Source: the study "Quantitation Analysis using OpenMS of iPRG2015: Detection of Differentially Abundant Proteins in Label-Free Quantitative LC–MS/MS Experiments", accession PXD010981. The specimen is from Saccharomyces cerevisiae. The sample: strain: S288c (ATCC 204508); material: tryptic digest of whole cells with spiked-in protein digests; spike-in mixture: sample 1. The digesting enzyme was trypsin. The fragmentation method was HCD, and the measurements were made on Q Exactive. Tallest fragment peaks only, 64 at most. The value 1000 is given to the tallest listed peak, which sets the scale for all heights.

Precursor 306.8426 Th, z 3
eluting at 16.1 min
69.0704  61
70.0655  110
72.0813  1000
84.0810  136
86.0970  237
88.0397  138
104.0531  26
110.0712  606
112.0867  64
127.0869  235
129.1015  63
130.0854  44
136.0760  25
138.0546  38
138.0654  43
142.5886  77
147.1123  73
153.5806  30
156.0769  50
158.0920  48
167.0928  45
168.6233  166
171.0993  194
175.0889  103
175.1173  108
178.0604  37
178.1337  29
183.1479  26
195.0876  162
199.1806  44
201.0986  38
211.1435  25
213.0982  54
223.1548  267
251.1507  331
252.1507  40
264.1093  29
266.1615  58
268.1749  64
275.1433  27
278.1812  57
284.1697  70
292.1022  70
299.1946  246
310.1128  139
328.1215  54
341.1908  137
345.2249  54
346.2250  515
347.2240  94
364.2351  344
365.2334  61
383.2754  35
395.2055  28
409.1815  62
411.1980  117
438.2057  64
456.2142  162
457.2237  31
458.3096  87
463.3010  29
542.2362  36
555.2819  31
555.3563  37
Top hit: HIIVDGHK [secure, 99%]
Intensity explained: 66%
Organism: Saccharomyces cerevisiae
Residues the ladder does not order: H1-I2
Fragment assignments:
69.0704  61 ?
70.0655  110 ?
72.0813  1000 imm. V
84.0810  136 imm. K-17
86.0970  237 imm. L/I
88.0397  138 imm. D
104.0531  26 ?
110.0712  606 imm. H
112.0867  64 ?
127.0869  235 ?
129.1015  63 y1-18
130.0854  44 y1-17
136.0760  25 ?
138.0546  38 ?
138.0654  43 ?
142.5886  77 y2(2+)
147.1123  73 y1
153.5806  30 ?
156.0769  50 ?
158.0920  48 ?
167.0928  45 internal GH-28
168.6233  166 ?
171.0993  194 y3(2+)
175.0889  103 ?
175.1173  108 ?
178.0604  37 ?
178.1337  29 ?
183.1479  26 ?
195.0876  162 internal GH
199.1806  44 ?
201.0986  38 ?
211.1435  25 ?
213.0982  54 ?
223.1548  267 a2
251.1507  331 b2
252.1507  40 ?
264.1093  29 ?
266.1615  58 y2-18
268.1749  64 ?
275.1433  27 ?
278.1812  57 ?
284.1697  70 y2
292.1022  70 ?
299.1946  246 ?
310.1128  139 internal DGH
328.1215  54 ?
341.1908  137 y3
345.2249  54 ?
346.2250  515 b3-18
347.2240  94 ?
364.2351  344 b3
365.2334  61 ?
383.2754  35 ?
395.2055  28 ?
409.1815  62 internal VDGH
411.1980  117 ?
438.2057  64 y4-18
456.2142  162 y4
457.2237  31 ?
458.3096  87 ?
463.3010  29 b4
542.2362  36 ?
555.2819  31 y5
555.3563  37 ?